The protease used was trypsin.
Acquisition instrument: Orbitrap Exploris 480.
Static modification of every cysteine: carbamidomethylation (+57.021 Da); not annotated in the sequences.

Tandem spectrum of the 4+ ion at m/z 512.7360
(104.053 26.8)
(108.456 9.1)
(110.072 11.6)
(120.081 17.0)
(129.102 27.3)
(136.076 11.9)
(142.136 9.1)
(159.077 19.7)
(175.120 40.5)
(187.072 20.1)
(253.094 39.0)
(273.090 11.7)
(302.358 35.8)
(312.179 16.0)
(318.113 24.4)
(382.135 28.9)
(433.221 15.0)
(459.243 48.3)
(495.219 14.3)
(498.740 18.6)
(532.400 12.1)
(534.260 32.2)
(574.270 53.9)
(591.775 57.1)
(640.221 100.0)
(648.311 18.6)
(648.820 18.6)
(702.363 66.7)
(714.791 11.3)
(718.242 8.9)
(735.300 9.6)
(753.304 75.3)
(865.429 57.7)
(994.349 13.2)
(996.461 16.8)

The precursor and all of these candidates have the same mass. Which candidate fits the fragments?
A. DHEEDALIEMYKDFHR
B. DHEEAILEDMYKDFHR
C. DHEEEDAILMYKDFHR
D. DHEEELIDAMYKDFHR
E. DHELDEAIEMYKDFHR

D, i.e. DHEEELIDAMYKDFHR.

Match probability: 99%
Peak annotations: 104.05: immonium M, 110.07: immonium H, 120.08: immonium F, 136.08: immonium Y, 159.08: DA-CO internal, 175.12: y1, 187.07: DA internal, 253.09: b2, 312.18: y2, 318.11: DAM internal, 382.14: b3, 433.22: y6(2+), 459.24: y3, 498.74: y7(2+), 534.26: y8(2+), 574.27: y4, 591.78: y9(2+), 640.22: b5, 648.31: y10(2+), 702.36: y5, 735.30: b6-H2O, 753.30: b6, 865.43: y6, 996.46: y7